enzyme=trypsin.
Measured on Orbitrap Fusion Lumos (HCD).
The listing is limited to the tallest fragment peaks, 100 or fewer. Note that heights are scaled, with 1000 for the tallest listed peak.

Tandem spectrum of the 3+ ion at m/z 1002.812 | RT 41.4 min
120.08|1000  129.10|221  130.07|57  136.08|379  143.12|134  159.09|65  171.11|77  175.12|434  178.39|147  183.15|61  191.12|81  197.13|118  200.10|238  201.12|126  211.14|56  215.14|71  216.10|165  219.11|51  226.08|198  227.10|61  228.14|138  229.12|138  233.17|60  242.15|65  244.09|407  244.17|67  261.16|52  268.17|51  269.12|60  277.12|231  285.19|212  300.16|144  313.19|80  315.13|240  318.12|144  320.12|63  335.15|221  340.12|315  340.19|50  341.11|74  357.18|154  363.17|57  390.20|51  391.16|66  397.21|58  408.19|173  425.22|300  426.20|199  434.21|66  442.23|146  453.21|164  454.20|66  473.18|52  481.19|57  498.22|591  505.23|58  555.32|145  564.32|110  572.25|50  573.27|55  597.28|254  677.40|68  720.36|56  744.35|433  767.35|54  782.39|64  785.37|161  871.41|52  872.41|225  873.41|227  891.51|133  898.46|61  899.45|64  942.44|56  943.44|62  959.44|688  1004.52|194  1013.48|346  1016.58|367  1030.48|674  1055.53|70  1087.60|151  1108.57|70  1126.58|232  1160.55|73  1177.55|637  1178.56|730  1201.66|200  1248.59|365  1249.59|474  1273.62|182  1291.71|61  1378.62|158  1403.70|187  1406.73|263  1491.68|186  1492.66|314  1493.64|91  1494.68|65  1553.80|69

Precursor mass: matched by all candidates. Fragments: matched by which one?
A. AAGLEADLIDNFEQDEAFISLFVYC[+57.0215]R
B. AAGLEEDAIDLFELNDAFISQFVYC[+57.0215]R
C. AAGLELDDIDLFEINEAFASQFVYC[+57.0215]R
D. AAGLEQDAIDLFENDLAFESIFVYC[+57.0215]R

Option C: AAGLELDDIDLFEINEAFASQFVYC[+57.0215]R. Matching b and y ions: 8 for A, 10 for B, 19 for C and 8 for D.

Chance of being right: 99%
Labelled peaks: [(120.08, "Imm-F"), (136.08, "Imm-Y"), (143.12, "internal GL-CO"), (171.11, "internal GL"), (175.12, "y1"), (191.12, "internal AF-CO"), (200.10, "b3"), (201.12, "internal LD-CO"), (216.10, "internal SQ"), (219.11, "internal AF"), (226.08, "internal NE-H2O"), (228.14, "internal IN"), (229.12, "internal LD"), (233.17, "internal LF-CO"), (242.15, "internal AGL"), (244.09, "internal NE"), (261.16, "internal LF"), (277.12, "internal FE"), (285.19, "a4"), (300.16, "internal GLE"), (313.19, "b4"), (315.13, "internal NEA"), (318.12, "y2-NH3"), (335.15, "y2"), (357.18, "internal EIN"), (363.17, "internal SQF"), (390.20, "internal LFE"), (434.21, "internal FASQ"), (442.23, "b5"), (481.19, "y3-NH3"), (498.22, "y3"), (505.23, "internal DLFE"), (555.32, "b6"), (597.28, "y4"), (744.35, "y5"), (785.37, "b8"), (872.41, "y6"), (873.41, "y6 isotope"), (898.46, "b9"), (959.44, "y7"), (1013.48, "b10"), (1030.48, "y8"), (1108.57, "b11-H2O"), (1126.58, "b11"), (1160.55, "y19-NH3++"), (1177.55, "y9"), (1178.56, "y9 isotope"), (1248.59, "y10"), (1249.59, "y10 isotope"), (1491.68, "y12")]